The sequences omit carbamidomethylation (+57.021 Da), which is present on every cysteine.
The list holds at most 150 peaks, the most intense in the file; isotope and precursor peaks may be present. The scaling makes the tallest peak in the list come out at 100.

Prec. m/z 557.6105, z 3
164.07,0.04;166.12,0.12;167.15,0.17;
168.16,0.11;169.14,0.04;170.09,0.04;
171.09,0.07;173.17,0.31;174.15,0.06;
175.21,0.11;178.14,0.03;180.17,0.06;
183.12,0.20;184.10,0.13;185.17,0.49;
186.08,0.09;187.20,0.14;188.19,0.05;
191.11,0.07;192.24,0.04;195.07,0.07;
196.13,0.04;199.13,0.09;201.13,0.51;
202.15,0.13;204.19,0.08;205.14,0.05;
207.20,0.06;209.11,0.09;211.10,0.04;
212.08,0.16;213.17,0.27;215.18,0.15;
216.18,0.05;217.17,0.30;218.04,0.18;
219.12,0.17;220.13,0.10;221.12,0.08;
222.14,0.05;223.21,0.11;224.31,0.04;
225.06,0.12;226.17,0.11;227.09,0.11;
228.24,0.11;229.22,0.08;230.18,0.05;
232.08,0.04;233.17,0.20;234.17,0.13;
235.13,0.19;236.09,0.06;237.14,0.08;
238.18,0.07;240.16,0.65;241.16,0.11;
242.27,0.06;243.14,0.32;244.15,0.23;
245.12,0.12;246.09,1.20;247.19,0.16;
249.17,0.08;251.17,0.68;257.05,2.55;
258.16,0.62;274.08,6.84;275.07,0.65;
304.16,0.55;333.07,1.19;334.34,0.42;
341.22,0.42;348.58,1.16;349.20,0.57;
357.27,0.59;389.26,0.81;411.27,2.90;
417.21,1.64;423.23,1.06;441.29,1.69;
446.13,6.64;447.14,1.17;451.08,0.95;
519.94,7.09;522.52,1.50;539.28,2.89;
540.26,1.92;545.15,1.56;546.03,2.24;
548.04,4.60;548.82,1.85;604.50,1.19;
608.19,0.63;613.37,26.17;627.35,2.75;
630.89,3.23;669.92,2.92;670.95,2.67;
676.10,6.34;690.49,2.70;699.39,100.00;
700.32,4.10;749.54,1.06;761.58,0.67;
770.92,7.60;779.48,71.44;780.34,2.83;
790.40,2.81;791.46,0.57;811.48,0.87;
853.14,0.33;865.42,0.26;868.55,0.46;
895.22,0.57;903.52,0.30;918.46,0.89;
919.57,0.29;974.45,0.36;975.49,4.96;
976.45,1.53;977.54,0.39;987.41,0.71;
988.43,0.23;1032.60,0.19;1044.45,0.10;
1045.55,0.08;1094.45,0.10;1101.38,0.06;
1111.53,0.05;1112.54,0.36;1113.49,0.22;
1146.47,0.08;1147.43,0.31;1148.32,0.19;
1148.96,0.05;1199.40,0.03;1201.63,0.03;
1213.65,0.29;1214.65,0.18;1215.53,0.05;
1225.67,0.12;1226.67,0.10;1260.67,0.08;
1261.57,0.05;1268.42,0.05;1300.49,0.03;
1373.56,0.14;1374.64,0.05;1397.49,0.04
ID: ICGDIHGQYTDLLR(+10) - very high
Modifications: a heavy SILAC label on R14 | Precursor mass error: -1.5 ppm | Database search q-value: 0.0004 | From protein: Serine/threonine-protein phosphatase PP1-beta catalytic subunit (PPP1CB, P62140) | Residues: 60-73 | Organism: Homo sapiens | Precursor neutral mass: 1669.810 Da | Residues the ladder does not order: G3-D4, I5-H6, G7-Q8, T10-D11, L12-R14
Interpreted peaks: b2-NH3 = 257.05, b2 = 274.08, y3 = 411.27, b4 = 446.13, b4 isotope = 447.14, y13+++ = 519.94, y10++ = 613.37, y5 = 627.35, b11++ = 630.89, y12-H2O++ = 690.49, y12++ = 699.39, y13++ = 779.48, y6 = 790.40, y6 isotope = 791.46, y8 = 975.49, y8 isotope = 976.45

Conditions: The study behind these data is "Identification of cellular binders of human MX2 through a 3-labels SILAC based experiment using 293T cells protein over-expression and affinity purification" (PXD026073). organism=Homo sapiens. The study searches for cellular proteins that bind the interferon-induced antiviral protein MX2 in human 293T cells. Tagged MX2, MX1, the MX2 R11-13A mutant, GFP or GFP fused to the MX2 amino-terminal domain, or empty vector were over-expressed in cells labelled by 3-plex SILAC, affinity purified, pooled and compared by binding protein ratios. The sample: strain: 293T; material: cell lysate; extract: streptavidin affinity purification. Digestion was done with trypsin. Acquired on LTQ Orbitrap Velos. Fragment m/z values are accurate only to about 0.5.